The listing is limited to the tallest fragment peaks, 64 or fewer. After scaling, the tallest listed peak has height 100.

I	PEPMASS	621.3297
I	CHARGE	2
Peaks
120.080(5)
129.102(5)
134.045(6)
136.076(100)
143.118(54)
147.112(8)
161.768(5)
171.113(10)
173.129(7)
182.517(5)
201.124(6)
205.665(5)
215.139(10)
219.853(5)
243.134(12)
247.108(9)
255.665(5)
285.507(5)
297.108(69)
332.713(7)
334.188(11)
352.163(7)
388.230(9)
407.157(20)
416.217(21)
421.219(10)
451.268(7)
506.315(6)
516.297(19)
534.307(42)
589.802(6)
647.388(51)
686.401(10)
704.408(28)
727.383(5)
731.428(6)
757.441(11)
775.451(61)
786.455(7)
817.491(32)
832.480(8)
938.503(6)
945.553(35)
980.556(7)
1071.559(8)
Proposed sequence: GIPVHSLIQYD, firm, 99%
Formula: C57H88N14O17 | Intensity explained: 66% | Bonds covered: 5 of 10 | Protein match: Adenine phosphoribosyltransferase (LOC113495849, A0A7E5VQS3) | Residues: 173-183 | Measured neutral mass: 1240.645 Da | Order taken from the database: G1-I2, P3-L7
Matched peaks:
ion	m/z
y1	134.045
y2	297.108
y9	1071.559
b2	171.113
b7	704.408
b8	817.491
b9	945.553
y3-H2O	407.157
b7-H2O	686.401
a2	143.118
SL-CO internal	173.129
SL internal	201.124
PVH internal	334.188
PVHS internal	421.219
HSLI internal	451.268
PVHSL internal	534.307
PVHSLI internal	647.388
Y immonium	136.076

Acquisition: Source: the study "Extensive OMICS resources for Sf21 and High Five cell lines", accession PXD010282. Species listed for the study: Spodoptera frugiperda and Trichoplusia ni. The sample: strain: High Five; material: cells; extract: tryptic peptides, high pH reversed-phase prefractionated; method: MaxQuant Andromeda peak list, HCD FTMS. The protein sample was treated with trypsin for digestion. Fragment m/z values are singly charged equivalents where a charge could be assigned, and as recorded otherwise.